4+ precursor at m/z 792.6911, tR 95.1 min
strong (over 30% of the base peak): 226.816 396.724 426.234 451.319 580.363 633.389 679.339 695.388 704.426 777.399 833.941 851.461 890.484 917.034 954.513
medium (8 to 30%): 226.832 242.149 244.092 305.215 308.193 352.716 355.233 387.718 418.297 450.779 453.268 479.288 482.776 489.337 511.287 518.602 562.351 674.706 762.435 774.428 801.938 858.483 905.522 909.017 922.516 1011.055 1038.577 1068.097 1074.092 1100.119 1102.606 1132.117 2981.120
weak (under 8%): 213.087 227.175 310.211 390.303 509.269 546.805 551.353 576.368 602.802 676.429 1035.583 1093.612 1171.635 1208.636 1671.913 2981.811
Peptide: unassigned
Observed mass: 3166.735 Da

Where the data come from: The protease here was trypsin. Source instrument: Orbitrap Fusion Lumos.